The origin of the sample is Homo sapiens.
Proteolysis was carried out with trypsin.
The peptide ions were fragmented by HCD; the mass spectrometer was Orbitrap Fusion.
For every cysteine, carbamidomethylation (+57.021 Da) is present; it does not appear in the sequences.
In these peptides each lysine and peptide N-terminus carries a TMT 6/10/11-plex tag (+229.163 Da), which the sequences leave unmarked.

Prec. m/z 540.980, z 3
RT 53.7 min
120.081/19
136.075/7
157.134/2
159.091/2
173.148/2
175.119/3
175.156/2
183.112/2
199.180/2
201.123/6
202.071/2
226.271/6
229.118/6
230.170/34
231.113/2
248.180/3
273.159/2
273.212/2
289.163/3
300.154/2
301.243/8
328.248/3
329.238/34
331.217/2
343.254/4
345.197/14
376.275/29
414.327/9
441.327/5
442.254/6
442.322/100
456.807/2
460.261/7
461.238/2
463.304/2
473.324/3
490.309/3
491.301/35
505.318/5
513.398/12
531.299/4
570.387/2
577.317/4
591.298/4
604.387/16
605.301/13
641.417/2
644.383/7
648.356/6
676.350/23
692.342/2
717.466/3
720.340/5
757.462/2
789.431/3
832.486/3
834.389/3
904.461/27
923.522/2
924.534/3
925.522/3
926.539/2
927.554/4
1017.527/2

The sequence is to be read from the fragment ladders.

The neutral mass is 1619.918 Da for the 3+ precursor at m/z 540.980.

In the y series, reading runs from the C-terminus and begins at water plus a proton (19.018):
y1 376.275: +357.257 = K(+229.16)
y2 491.301: +115.026 = D
y3 604.387: +113.086 = L/I
y4 717.466: +113.079 = L/I
y5 832.486: +115.020 = D
Remainder from the last y ion to MH+: 788.44 = an open gap

In the b series, reading runs from the N-terminus and begins at a proton (1.007):
b1 345.197: +344.190 = D with the terminal +229.16
b2 442.254: +97.057 = P
b4 676.350: +234.096 = a gap, perhaps A + Y, or F + S, or H + P
b5 789.431: +113.081 = L/I
b6 904.461: +115.030 = D

Reading, N- to C-terminus: DP{234.096}LDLLDK (unresolved stretches are given as masses). Read L as L or I.

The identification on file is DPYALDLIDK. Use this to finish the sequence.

YA accounts for the 234.096 gap (calc. 234.100).
Calculated mass 1619.918 Da; observed 1619.918 Da.

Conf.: very strong, 99%
Annotated peaks: y1 +K 376.275 | y2 +D 491.301 | y3 +I 604.387 | y4 +L 717.466 | y5 +D 832.486 | b1 +D 345.197 | b2 +P 442.254 | b4 +YA 676.350 | b5 +L 789.431 | b6 +D 904.461 | a3 577.317 | a4 648.356 | int ALD 300.154 | immonium Y 136.075 | tag ion 230.170